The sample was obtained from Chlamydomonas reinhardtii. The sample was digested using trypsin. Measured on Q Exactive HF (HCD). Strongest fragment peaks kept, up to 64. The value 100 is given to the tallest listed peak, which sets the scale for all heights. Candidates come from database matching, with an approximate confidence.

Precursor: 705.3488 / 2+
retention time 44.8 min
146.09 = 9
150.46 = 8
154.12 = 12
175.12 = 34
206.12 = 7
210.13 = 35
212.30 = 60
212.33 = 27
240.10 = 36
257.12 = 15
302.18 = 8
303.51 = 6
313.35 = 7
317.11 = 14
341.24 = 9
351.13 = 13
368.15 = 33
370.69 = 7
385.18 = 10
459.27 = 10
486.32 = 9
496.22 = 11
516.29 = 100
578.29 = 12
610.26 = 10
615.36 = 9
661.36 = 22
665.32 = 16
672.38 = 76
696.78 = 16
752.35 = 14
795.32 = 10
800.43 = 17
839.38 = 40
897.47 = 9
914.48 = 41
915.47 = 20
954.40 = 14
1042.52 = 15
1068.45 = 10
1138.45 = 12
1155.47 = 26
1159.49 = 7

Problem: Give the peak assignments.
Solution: 175.12 is y1; 459.27 is y5; 516.29 is y6; 615.36 is y7; 672.38 is y8; 800.43 is y9; 914.48 is y10; 1042.52 is y11; 240.10 is b2; 368.15 is b3; 496.22 is b4; 610.26 is b5; 897.47 is y10-17; 351.13 is b3-17; 257.12 is QQ internal; 385.18 is QQQ internal

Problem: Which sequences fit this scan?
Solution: [Gln->pyro-Glu]-QQQQNQGVGGGGLR (99%)

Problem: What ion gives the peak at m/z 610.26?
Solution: Ion b5 is the peak at m/z 610.26: the first 5 residues (QQQQN), charge 1+.

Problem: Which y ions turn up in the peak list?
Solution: y1, y5, y6, y7, y8, y9, y10 and y11.

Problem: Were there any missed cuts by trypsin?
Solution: No missed sites.

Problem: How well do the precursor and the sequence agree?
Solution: Theoretical m/z = 705.3476, thus error = +1.6 ppm.